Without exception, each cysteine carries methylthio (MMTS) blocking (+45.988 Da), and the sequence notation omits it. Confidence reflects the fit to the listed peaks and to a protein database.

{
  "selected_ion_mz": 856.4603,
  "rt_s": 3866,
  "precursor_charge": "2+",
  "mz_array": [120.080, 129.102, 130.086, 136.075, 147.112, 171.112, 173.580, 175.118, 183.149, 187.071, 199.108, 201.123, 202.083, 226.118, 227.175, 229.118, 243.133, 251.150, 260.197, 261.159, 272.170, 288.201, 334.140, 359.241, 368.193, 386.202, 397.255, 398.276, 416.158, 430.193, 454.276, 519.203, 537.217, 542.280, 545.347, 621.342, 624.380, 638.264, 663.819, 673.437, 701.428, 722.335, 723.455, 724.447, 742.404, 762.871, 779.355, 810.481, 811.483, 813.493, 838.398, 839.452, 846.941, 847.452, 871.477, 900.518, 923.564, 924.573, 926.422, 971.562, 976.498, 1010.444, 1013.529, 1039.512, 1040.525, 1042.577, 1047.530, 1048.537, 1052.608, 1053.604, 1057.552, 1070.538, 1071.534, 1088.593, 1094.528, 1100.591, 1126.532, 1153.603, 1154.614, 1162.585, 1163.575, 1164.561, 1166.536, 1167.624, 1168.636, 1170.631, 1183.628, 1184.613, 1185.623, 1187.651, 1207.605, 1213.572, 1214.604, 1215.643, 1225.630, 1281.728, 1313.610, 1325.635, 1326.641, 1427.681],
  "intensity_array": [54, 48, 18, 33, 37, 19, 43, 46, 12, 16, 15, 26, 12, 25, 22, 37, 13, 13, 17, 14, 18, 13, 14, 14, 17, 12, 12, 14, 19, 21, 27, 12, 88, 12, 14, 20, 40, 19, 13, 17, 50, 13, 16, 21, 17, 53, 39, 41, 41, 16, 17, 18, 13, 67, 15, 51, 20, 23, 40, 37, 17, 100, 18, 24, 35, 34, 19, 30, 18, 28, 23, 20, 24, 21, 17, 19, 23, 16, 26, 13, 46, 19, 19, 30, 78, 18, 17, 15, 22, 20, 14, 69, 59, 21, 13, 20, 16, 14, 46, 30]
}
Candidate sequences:
- EVLEALGEVMVNRPR	strong
Modifications: none; Theoretical neutral mass: 1710.9087 Da; Error: -1.5 ppm; Bond coverage: 7 of 14; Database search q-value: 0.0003; Observed mass: 1710.906 Da
Fragment annotation:
m/z 175.118: y1+ +R
m/z 272.170: y2+ +P
m/z 1057.552: y9+
m/z 621.342: y11++ +AL
m/z 742.404: y13++ +LE
m/z 229.118: b2+ +EV
m/z 542.280: b5+ +LEA
m/z 1071.534: b10+
m/z 1040.525: y9-NH3+
m/z 1153.603: y10-NH3+
m/z 201.123: a2+
m/z 847.452: parent-H2O++
Probable second peptide in the scan: LGNTISSLFGGGTSSDAK (2+), giving y1+ 147.112, b2+ 171.112, b4+ 386.202, y9+ 779.355, y10+ 926.422, y12+ 1126.532, y13+ 1213.572, y14+ 1326.641

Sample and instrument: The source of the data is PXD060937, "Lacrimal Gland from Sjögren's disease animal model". Sample source (organism): Mus musculus. The study compares the lacrimal gland proteome of a mouse model of Sjögren's disease and aqueous-deficient dry eye with wild-type control mice. Lacrimal glands from 38-week-old male NOD-derived NOR/LtJ mice and age- and sex-matched BALB/c controls were analysed by label-free quantitative proteomics. Sample details: material: lacrimal gland; strain: BALB/c; health: healthy control; time: 38 weeks of age; extract: urea lysate, S-Trap tryptic digest. Digestion protease: trypsin. Instrument and fragmentation method: Orbitrap Fusion ETD, HCD.